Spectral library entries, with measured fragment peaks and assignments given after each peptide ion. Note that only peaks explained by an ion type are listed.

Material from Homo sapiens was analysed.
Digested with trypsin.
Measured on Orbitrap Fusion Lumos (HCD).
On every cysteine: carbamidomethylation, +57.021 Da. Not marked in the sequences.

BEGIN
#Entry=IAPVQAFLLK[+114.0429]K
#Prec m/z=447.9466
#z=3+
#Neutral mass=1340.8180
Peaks
- 120.080;100 <imm F>
- 129.102;18 <y1-H2O>
- 130.085;12 <y1-NH3>
- 147.112;18 <y1>
- 157.133;59 <a2>
- 169.133;77 <PV-CO internal>
- 185.128;49 <b2>
- 197.128;44 <PV internal>
- 228.135;9 <VQ internal>
- 325.187;68 <PVQ internal>
- 356.228;16 <LK[+114.0429] internal>
- 389.251;90 <y2>
- 396.224;69 <APVQ internal>
- 469.316;18 <LLK[+114.0429] internal>
- 472.790;17 <y7-NH3++>
- 502.335;84 <y3>
- 509.312;15 <b5>
- 543.295;35 <PVQAF internal>
- 579.356;15 <y9++>
- 580.344;20 <b6>
- 615.419;63 <y4>
- 727.418;17 <b7>
- 762.490;43 <y5>
- 833.525;40 <y6>
- 944.556;25 <y7-NH3>
- 961.580;33 <y7>
- 1060.645;13 <y8>
END
ID confidence: 0.99

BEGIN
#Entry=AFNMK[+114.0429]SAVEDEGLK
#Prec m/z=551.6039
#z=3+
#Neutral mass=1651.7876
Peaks
- 147.112;16 <y1>
- 191.118;89 <a2>
- 218.095;9 <NM-CO internal>
- 219.113;34 <b2>
- 229.120;5 <VE internal>
- 246.091;8 <NM internal>
- 317.218;22 <y3>
- 333.155;21 <b3>
- 374.184;7 <MK[+114.0429] internal>
- 401.216;10 <K[+114.0429]SA internal>
- 428.251;8 <y4-H2O>
- 446.262;27 <y4>
- 464.196;8 <b4>
- 488.232;13 <NMK[+114.0429] internal>
- 561.290;35 <y5>
- 595.305;15 <y10++>
- 651.827;8 <y11-H2O++>
- 660.828;14 <y11++>
- 672.325;18 <y6-H2O>
- 690.331;100 <y6>
- 789.400;71 <y7>
- 847.378;8 <b7-NH3>
- 860.436;29 <y8>
- 864.408;12 <b7>
- 947.469;87 <y9>
- 1189.610;19 <y10>
END
ID confidence: 0.99